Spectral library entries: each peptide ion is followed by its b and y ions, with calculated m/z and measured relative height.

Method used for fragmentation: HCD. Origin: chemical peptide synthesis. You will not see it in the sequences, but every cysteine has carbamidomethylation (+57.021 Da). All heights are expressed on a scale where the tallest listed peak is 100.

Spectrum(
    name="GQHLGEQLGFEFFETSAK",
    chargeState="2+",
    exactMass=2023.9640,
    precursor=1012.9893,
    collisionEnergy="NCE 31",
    mz=[323.146, 436.230, 920.449, 920.458, 1589.748, 406.230, 1162.542, 305.182, 750.353, 682.341, 829.409, 622.294, 1275.626, 535.272, 863.437, 147.113, 218.150, 1702.832, 493.252, 958.452, 1196.569, 1067.527, 1403.684, 1105.520, 1343.638, 1532.727, 1619.749, 1490.706, 672.323, 186.087, 598.788],
    I=[100, 35, 34, 34, 34, 31, 30, 20, 19, 18, 18, 17, 15, 15, 14, 13, 12, 11, 10, 10, 9, 7, 6, 6, 6, 6, 4, 4, 4, 3, 3],
    ion=["b3", "b4", "y16^2", "b9", "y14", "y4", "y10", "y3", "b7", "y6", "y7", "b6", "y11", "y5", "b8", "y1", "y2", "y15", "b5", "y8", "b11", "b10", "y12", "y9", "b12", "y13", "b14", "b13", "b12^2", "b2", "b11^2"]
)

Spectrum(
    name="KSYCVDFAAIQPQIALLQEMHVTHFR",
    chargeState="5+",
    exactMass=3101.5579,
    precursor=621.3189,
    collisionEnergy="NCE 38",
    mz=[560.294, 753.324, 796.421, 659.362, 539.228, 649.327, 741.388, 927.462, 175.119, 1056.504, 1184.563, 900.392, 322.187, 459.246, 1042.466, 705.869, 1297.647, 797.930, 638.297, 971.429, 910.485, 398.714, 592.785, 464.235, 1481.768, 379.198, 1410.731, 607.326, 528.756, 377.165, 216.134, 1155.550, 270.118, 486.218, 861.959, 1283.609, 1594.852, 450.700, 319.652],
    I=[100, 99, 64, 64, 58, 53, 46, 43, 42, 41, 40, 38, 36, 35, 34, 32, 28, 27, 25, 25, 24, 23, 19, 18, 17, 16, 14, 13, 11, 9, 8, 7, 7, 7, 7, 5, 4, 4, 4],
    ion=["y4", "b6", "y6", "y5", "b4", "y10^2", "y12^2", "y7", "y1", "y8", "y9", "b7", "y2", "y3", "b9", "y11^2", "y10", "y13^2", "b5", "b8", "y15^2", "y6^2", "y9^2", "y7^2", "y12", "b3", "y11", "y15^3", "y8^2", "b6^2", "b2", "b10", "b4^2", "b8^2", "y14^2", "b11", "y13", "b7^2", "b5^2"]
)

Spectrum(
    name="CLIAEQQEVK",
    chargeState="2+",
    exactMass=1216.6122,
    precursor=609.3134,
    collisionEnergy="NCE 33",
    mz=[274.122, 831.421, 944.505, 387.206, 760.384, 147.113, 631.341, 503.282, 246.181, 587.286, 1057.589, 375.224, 843.403, 472.756, 416.214, 458.243],
    I=[100, 89, 78, 31, 29, 26, 15, 12, 11, 9, 6, 4, 4, 3, 3, 2],
    ion=["b2", "y7", "y8", "b3", "y6", "y1", "y5", "y4", "y2", "b5", "y9", "y3", "b7", "y8^2", "y7^2", "b4"]
)

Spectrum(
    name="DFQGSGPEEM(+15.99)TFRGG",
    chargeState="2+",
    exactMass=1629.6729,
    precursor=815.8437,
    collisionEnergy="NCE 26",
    mz=[1240.526, 1096.473, 1039.451, 684.796, 263.103, 391.161, 448.183, 1183.505, 537.278, 289.162, 684.313, 813.356, 520.229, 436.230, 535.215, 592.236, 592.256, 548.740, 620.767, 942.399, 749.817, 758.330, 1368.585, 947.374, 818.332, 1094.410, 1195.457, 133.061],
    I=[100, 96, 76, 59, 57, 50, 41, 41, 38, 38, 37, 32, 26, 26, 20, 20, 20, 18, 16, 7, 5, 5, 4, 4, 3, 2, 2, 1],
    ion=["y12", "y10", "y9", "y13^2", "b2", "b3", "b4", "y11", "y5", "y3", "y6", "y7", "y9^2", "y4", "b5", "b6", "y11^2", "y10^2", "y12^2", "y8", "b13^2", "y14^2", "y13", "b9", "b8", "b10", "b11", "y2"]
)